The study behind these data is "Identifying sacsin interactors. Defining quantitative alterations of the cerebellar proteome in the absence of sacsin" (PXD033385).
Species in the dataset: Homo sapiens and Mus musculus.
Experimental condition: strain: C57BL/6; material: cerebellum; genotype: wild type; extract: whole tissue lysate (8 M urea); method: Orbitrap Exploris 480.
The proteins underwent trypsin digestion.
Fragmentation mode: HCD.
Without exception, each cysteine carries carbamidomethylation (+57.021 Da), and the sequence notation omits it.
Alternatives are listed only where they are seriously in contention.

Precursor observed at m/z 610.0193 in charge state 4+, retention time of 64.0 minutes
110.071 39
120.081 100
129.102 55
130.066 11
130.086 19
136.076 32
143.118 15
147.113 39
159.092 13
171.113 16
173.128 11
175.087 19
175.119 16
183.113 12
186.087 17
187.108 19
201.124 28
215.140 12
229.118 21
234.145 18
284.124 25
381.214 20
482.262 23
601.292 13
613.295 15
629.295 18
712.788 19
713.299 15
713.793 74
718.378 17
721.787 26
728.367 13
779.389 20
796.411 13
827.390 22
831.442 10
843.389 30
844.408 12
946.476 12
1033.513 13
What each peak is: [(110.071, "imm(H)"), (120.081, "imm(F)"), (129.102, "y(1)-H2O"), (130.086, "y(1)-NH3"), (143.118, "int(GL-CO)"), (147.113, "y(1)"), (159.092, "imm(W)"), (171.113, "int(GL)"), (201.124, "int(LD-CO)"), (229.118, "int(LD)"), (234.145, "y(2)"), (284.124, "int(DPA)"), (381.214, "y(3)"), (482.262, "y(4)"), (629.295, "y(5)"), (713.793, "b(11) 2+"), (728.367, "y(6)"), (779.389, "y(7)-CH4SO"), (843.389, "y(7)")]
Interpretation: FWAHEHW[Dioxidation]GLDDPADVM[Oxidation]TFSK
Assignment confidence: very low, 20%
Lower-ranked matches: FW[Dioxidation]AHEHWGLDDPADVM[Oxidation]TFSK, very low, 20%